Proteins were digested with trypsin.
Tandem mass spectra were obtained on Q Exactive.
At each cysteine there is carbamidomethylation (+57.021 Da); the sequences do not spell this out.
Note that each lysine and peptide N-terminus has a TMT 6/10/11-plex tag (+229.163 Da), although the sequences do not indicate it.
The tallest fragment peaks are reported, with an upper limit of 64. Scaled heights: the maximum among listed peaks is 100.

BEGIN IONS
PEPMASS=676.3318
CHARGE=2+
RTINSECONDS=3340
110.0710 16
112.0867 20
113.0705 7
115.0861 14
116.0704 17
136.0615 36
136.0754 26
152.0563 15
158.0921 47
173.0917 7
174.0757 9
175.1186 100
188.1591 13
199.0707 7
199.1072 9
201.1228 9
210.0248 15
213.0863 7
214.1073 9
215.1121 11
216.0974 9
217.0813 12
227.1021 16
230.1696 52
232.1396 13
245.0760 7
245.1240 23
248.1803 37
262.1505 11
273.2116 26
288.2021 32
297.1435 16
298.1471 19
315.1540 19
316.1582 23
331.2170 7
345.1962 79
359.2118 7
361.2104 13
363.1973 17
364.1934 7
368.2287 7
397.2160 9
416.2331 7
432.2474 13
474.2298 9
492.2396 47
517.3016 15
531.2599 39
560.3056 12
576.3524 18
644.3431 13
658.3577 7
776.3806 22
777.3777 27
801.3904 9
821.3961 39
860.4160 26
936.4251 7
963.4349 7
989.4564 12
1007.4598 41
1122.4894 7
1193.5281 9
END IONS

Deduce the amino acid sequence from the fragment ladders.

The precursor m/z of 676.3318 at charge 2+ translates to a neutral mass of 1350.649 Da.

y ions: C-terminus first, starting mass water plus a proton (19.018):
y1 175.1186: +156.1008 = R
y2 262.1505: +87.0319 = S
y3 363.1973: +101.0468 = T
y4 492.2396: +129.0423 = E
y(n) 821.3961: +329.1565 = an unassigned stretch
y(n) 936.4251: +115.0290 = D
y(n) 1007.4598: +71.0347 = A
Subtracting the last y ion from MH+: 344.20 = a gap consistent with D, after taking off the terminal +229.16

Reading from the N-terminal end, the b series starts at a proton (1.007):
b1 345.1962: +344.1889 = a gap consistent with D, after taking off the terminal +229.16
b2 416.2331: +71.0369 = A
b3 531.2599: +115.0268 = D
b4 644.3431: +113.0832 = L/I
b6 860.4160: +216.0729 = a gap (could be D + T, or E + S, in either order)
b7 989.4564: +129.0404 = E
Difference between MH+ less water and the last b ion: 344.19 = an unassigned stretch

What the steps support is [gap 344.1889]ADL[gap 216.0729]ETSR; they leave the rest open. L = Leu or Ile.

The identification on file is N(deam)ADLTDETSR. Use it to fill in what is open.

Gap 344.1889 -> (tmt)-N(deam) (344.190)
Gap 216.0729 -> TD (216.075)
Total: 1350.647 Da calculated, 1350.649 Da from the precursor.

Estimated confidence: 99%
Labelled peaks: 175.1186 [y1], 345.1962 [b1], 230.1696 [intact tag], 492.2396 [y4], 158.0921 [y1-NH3], 1007.4598 [y9], 531.2599 [b3], 821.3961 [y7], 860.4160 [b6], 245.1240 [y2-NH3], 112.0867 [immonium R-NH3], 363.1973 [y3], 644.3431 [b4], 989.4564 [b7], 217.0813 [internal-TD], 262.1505 [y2], 474.2298 [y4-H2O], 416.2331 [b2], 245.0760 [internal-DE], 199.0707 [internal-TD-H2O], 936.4251 [y8]